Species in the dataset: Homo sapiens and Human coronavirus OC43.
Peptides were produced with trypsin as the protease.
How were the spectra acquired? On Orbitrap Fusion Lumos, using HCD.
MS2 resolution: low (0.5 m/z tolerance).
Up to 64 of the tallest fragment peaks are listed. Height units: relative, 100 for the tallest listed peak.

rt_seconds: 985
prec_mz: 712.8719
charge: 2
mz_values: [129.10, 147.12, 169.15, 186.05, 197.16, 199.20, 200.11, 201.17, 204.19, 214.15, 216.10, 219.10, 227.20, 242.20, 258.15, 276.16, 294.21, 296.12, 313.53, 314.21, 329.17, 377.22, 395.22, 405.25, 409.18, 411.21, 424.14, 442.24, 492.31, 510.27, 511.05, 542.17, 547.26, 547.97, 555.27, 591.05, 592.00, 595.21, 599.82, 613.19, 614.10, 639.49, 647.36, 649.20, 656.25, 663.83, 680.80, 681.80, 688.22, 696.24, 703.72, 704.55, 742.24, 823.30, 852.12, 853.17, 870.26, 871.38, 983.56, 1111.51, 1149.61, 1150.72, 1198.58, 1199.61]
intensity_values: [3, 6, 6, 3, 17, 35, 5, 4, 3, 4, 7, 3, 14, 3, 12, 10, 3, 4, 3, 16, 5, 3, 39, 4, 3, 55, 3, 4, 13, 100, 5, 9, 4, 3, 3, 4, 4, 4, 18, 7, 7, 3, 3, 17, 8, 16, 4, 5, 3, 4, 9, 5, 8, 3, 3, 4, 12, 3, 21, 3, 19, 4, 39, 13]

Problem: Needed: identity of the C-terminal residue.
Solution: That is lysine (K).

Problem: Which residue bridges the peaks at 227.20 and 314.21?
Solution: A residue mass of 87.03, that of serine (S), matches the observed gap of 87.01.

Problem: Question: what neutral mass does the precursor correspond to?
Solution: 1423.729 Da [(m/z − 1.00728) × 2].

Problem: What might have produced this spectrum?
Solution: IISQLQEAHEEK [99%]

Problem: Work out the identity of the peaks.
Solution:
  129.10 y(1)-H2O
  147.12 y(1)
  199.20 a(2)
  227.20 b(2)
  258.15 y(2)-H2O
  276.16 y(2)
  296.12 b(3)-H2O
  314.21 b(3)
  405.25 y(3)
  424.14 b(4)-H2O
  442.24 b(4)
  492.31 y(8)^2
  542.17 y(4)
  555.27 b(5)
  595.21 y(5)-H2O
  599.82 y(10)^2
  613.19 y(5)
  703.72 parent-H2O^2
  742.24 y(6)
  870.26 y(7)
  871.38 y(7)+i
  983.56 y(8)
  1111.51 y(9)
  1149.61 b(10)
  1150.72 b(10)+i
  1198.58 y(10)
  1199.61 y(10)+i

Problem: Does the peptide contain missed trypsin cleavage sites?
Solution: No missed sites.